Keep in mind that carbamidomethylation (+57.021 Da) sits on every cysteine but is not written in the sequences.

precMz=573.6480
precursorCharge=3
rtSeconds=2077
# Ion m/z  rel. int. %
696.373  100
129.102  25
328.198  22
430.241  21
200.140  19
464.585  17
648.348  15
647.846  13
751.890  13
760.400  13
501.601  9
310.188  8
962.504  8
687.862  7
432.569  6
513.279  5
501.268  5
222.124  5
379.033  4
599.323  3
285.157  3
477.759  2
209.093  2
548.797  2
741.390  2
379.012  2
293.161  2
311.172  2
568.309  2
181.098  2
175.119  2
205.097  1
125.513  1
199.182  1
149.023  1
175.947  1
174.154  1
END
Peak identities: y1 at 175.119 | b2 at 200.140 | b3-H2O at 310.188 | b3-NH3 at 311.172 | b3 at 328.198 | y4 at 430.241 | y14^3 at 464.585 | y9^2 at 477.759 | y10^2 at 513.279 | y11^2 at 548.797 | y12^2 at 599.323 | y13^2 at 647.846 | y13^2+i at 648.348 | y14-NH3^2 at 687.862 | y14^2 at 696.373 | y7 at 741.390 | y15-NH3^2 at 751.890 | y15^2 at 760.400
Candidates:
1. AKQPPTAAGRPVDASPR - very high, 99%
Modifications: none
Chemical formula: C73H123N25O23
Calculated monoisotopic mass: 1717.9224 Da
Explained intensity: 77%
Bond coverage: 10 of 16
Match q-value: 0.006
Taxon: Homo sapiens
Precursor neutral mass: 1717.922 Da
Termini: one end was not made by the enzyme
Order taken from the database: A1-K2, G9-R10, P11-D13, A14-P16

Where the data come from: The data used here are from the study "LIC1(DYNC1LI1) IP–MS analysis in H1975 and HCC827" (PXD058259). Source organism: Homo sapiens. Peptides were produced with trypsin as the protease. MS2 fragmentation method: HCD.